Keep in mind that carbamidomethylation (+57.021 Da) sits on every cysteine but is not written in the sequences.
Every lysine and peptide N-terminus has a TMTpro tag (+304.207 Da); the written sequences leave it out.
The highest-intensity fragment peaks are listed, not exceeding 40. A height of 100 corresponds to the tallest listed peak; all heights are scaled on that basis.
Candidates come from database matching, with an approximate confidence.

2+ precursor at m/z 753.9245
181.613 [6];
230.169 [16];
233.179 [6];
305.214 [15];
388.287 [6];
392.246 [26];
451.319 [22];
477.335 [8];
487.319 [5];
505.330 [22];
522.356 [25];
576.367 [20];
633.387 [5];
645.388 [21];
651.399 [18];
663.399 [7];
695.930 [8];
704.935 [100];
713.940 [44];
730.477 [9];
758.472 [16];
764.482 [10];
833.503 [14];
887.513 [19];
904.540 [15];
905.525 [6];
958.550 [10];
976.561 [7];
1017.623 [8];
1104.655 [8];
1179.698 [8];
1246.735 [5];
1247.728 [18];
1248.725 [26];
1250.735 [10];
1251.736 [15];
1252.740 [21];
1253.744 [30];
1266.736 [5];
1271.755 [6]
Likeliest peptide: SLAS(ph)IEAK
How sure: 99%
Matched intensity: 59%
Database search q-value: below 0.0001
From protein: Protein ITPRID2 (ITPRID2, P28290)
Position in protein: 665-672
Neutral mass: 1505.834 Da
Order not fixed by the main ion series: none
Peaks accounted for:
181.613 [6] (?);
230.169 [16] (?);
233.179 [6] (?);
305.214 [15] (intact tag);
388.287 [6] (?);
392.246 [26] (b1);
451.319 [22] (y1);
477.335 [8] (a2);
487.319 [5] (b2-H2O);
505.330 [22] (b2);
522.356 [25] (y2);
576.367 [20] (b3);
633.387 [5] (y3-H2O);
645.388 [21] (b4-H3PO4);
651.399 [18] (y3);
663.399 [7] (?);
695.930 [8] (?);
704.935 [100] (parent-H3PO4++);
713.940 [44] (?);
730.477 [9] (?);
758.472 [16] (b5-H3PO4);
764.482 [10] (y4);
833.503 [14] (y5-H3PO4);
887.513 [19] (b6-H3PO4);
904.540 [15] (y6-H3PO4);
905.525 [6] (?);
958.550 [10] (b7-H3PO4);
976.561 [7] (?);
1017.623 [8] (y7-H3PO4);
1104.655 [8] (?);
1179.698 [8] (?);
1246.735 [5] (?);
1247.728 [18] (?);
1248.725 [26] (?);
1250.735 [10] (?);
1251.736 [15] (?);
1252.740 [21] (?);
1253.744 [30] (?);
1266.736 [5] (?);
1271.755 [6] (?)

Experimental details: organism=Homo sapiens. Conditions of this sample: strain: RPE1; material: cells; tmt mix: wild type and Cdh1 mutant, barasertib and untreated. Proteolytic enzyme: trypsin. Mass spectrometer: Orbitrap Eclipse. Fragmentation method: HCD.